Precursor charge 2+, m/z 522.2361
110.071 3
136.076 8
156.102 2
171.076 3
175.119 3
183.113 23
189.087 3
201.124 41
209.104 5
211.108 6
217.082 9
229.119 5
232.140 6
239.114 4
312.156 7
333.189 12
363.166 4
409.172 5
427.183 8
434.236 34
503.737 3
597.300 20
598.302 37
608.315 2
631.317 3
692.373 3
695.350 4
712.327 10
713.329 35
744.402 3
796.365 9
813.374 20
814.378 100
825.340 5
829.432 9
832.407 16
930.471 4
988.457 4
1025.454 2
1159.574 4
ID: THIDEDNTV (prob. 0.55); else ETTDASHPSV (prob. 0.10)
Marked peaks (top candidate): 239.114 = b2, 825.340 = b7, 201.124 = y2-H2O, 110.071 = imm. H
Likely co-fragmented peptide: EVTDYTTGR, 2+, precursor 521.25. Ions: 175.119 = y1, 229.119 = b2, 232.140 = y2, 333.189 = y3, 434.236 = y4, 597.300 = y5, 712.327 = y6, 813.374 = y7

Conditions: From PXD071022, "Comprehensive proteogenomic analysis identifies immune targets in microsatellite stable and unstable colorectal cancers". This one is from Homo sapiens. Sample conditions: material: primary tumor tissue (colon); clinical group: colorectal adenocarcinoma; extract: HLA class I peptides (W6/32 immunoprecipitation). The peptides under study were measured in the absence of a protease digestion step. Instrument used: Orbitrap Ascend.